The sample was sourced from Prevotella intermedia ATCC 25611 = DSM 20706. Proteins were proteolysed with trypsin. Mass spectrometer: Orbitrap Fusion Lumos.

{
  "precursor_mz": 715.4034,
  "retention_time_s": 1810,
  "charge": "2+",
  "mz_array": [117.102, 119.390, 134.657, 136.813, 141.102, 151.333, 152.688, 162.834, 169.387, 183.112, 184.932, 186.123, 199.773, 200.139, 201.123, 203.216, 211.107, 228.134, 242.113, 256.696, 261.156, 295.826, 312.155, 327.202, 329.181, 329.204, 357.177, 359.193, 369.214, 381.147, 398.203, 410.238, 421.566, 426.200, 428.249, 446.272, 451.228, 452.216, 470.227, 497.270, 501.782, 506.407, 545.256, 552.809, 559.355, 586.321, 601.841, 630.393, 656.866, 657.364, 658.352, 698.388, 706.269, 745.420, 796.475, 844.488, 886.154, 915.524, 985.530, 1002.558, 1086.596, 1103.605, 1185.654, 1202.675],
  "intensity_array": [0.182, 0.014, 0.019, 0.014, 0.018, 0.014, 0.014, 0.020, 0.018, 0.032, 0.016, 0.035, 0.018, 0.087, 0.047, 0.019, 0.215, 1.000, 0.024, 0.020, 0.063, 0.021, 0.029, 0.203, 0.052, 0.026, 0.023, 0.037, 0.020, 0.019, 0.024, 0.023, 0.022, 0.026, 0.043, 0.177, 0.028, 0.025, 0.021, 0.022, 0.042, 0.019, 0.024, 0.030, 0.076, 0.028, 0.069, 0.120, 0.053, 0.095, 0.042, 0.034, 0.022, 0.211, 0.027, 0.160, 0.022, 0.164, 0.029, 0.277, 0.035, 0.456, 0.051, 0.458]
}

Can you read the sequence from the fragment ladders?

Precursor m/z 715.4034 at 2+ works out to 1428.792 Da neutral mass.

y series (read from the C-terminus; start 19.018, water plus a proton):
y2 261.156: +242.138 = perhaps E + L/I, or K + N (order unknown)
y3 446.272: +185.116 = K(+57.02)
y4 559.355: +113.083 = L/I
y5 630.393: +71.038 = A
y6 745.420: +115.027 = D
y7 844.488: +99.068 = V
y8 915.524: +71.036 = A
y9 1002.558: +87.034 = S
y10 1103.605: +101.047 = T
y11 1202.675: +99.070 = V
Subtracting the last y ion from MH+: 227.12 = perhaps A + R, or L/I + N, or Q + V (order unknown)

b ladder, read from the N-terminal end, beginning with a proton (1.007):
b2 228.134: +227.127 = perhaps A + R, or L/I + N, or Q + V (order unknown)
b3 327.202: +99.068 = V
b4 428.249: +101.047 = T
b6 586.321: +158.072 = perhaps A + S, or G + T (order unknown)

These steps get as far as <gap 227.127>VTSAVDALK(cam)<gap 242.138>, leaving the gaps open. Leu and Ile weigh the same, so both are written L.

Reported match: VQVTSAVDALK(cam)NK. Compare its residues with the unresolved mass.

- VQ: calculated 227.127, observed 227.127
- NK: calculated 242.138, observed 242.138
Total: 1428.794 Da calculated, 1428.792 Da from the precursor.

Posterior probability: 0.90
Matched peaks:
| m/z | ion |
|---|---|
| 228.13 | b2 |
| 1202.68 | y11 |
| 1103.61 | y10 |
| 1002.56 | y9 |
| 211.11 | b2-NH3 |
| 745.42 | y6 |
| 327.20 | b3 |
| 446.27 | y3 |
| 915.52 | y8 |
| 844.49 | y7 |
| 630.39 | y5 |
| 200.14 | a2 |
| 559.36 | y4 |
| 601.84 | y11++ |
| 261.16 | y2 |
| 656.87 | y12-H2O++ |
| 329.18 | int. QVT |
| 1185.65 | y11-NH3 |
| 201.12 | int. VT |
| 428.25 | b4 |
| 501.78 | y9++ |
| 359.19 | int. VTSA |
| 183.11 | int. VT-H2O |
| 985.53 | y9-NH3 |
| 586.32 | b6 |
| 357.18 | int. AVDA |
| 410.24 | b4-H2O |
| 497.27 | b5-H2O |